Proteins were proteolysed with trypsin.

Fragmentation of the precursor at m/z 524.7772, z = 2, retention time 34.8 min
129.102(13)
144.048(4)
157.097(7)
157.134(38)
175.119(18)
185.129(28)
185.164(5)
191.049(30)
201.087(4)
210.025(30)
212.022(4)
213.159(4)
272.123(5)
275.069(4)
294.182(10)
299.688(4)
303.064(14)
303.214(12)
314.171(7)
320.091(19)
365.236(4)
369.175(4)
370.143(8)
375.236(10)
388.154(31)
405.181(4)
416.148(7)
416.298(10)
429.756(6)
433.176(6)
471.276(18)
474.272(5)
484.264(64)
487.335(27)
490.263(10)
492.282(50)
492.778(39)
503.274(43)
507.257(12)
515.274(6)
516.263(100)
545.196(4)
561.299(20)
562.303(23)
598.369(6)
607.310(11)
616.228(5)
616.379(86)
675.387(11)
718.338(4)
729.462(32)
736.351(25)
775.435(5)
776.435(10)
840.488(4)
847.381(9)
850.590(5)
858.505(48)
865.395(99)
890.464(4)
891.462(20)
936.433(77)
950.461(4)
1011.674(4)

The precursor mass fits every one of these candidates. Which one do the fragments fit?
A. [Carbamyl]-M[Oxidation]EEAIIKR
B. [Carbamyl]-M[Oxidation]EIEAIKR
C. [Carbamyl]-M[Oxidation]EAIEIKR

Candidate B, [Carbamyl]-M[Oxidation]EIEAIKR.

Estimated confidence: very likely
Assigned peaks:
175.12,y1
191.05,b1
299.69,y5-H2O++
303.21,y2
314.17,internal IEA
320.09,b2
365.24,y6++
369.18,b3-CH4SO
405.18,a3
416.30,y3
429.76,y7++
433.18,b3
487.34,y4
492.78,precursor-CH4SO++
516.26,precursor-NH3++
598.37,y5-H2O
616.38,y5
729.46,y6
840.49,y7-H2O
858.51,y7